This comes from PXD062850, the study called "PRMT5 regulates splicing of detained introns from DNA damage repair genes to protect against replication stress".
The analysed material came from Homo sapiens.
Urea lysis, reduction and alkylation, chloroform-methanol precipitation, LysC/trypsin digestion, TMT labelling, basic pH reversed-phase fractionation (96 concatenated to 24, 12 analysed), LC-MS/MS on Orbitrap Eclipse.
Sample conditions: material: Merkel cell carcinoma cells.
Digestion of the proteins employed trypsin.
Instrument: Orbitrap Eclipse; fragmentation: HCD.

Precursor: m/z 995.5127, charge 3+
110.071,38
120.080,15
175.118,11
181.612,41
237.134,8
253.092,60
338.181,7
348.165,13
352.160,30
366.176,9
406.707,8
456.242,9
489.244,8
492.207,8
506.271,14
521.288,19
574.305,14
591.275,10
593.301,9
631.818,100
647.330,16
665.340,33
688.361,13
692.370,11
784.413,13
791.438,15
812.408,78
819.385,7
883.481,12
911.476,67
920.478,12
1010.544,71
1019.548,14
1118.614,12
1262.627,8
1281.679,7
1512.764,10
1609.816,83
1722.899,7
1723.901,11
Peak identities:
y1	175.118
y2	338.181
y4	506.271
y5	593.301
y6	692.370
y7	791.438
y8	920.478
y9	1019.548
y10	1118.614
y11	1281.679
y14	1512.764
y15	1609.816
y16	1722.899
b2	521.288
b4	665.340
b5	812.408
b6	911.476
b7	1010.544
b8 2+	574.305
b9	1262.627
b9 2+	631.818
b10 2+	688.361
y4-NH3	489.244
b4-H2O	647.330
a5	784.413
a6	883.481
internal VH	237.134
internal HD	253.092
internal VHD	352.160
internal HDI	366.176
internal PSGSY	492.207
internal PSGSYV	591.275
H immonium	110.071
F immonium	120.080
y16 13C	1723.901
Peptide call: [TMTpro]-TDGSFVVHDIPSGSYVVEVVSPAYR [0.99]
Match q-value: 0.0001; From protein: Endoplasmic reticulum membrane protein complex subunit 7 (EMC7, Q9NPA0); Order taken from the database: T1-D2, G3-S4, S12-S14, P22-A23